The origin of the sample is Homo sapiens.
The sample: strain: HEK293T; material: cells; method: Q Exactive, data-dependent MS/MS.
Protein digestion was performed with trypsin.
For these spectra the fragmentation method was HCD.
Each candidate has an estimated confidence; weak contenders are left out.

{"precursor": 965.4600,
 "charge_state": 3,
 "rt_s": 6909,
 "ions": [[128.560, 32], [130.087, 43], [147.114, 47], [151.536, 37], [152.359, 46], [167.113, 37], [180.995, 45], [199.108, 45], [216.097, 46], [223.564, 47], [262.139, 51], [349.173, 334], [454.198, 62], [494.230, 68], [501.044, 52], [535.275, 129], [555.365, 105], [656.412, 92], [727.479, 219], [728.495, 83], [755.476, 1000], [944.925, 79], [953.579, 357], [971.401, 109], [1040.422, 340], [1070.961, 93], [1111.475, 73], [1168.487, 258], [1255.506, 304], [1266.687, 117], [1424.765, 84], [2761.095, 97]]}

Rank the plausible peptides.
1. RLTLATVPTPSEGTNTSGASEC(+57.02)ESVSDK 0.99

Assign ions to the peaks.
147.114 y1; 262.139 y2; 349.173 y3; 535.275 y5; 1040.422 y9; 1111.475 y10; 1168.487 y11; 1255.506 y12; 971.401 y19 2+; 555.365 b5; 656.412 b6; 755.476 b7; 953.579 b9; 1266.687 b12; 1424.765 b14; 130.087 y1-NH3; 727.479 a7; 199.108 PT internal; 216.097 TN internal

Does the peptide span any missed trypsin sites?
Total missed: 1 (after R1).

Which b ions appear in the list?
b5, b6, b7, b9, b12 and b14.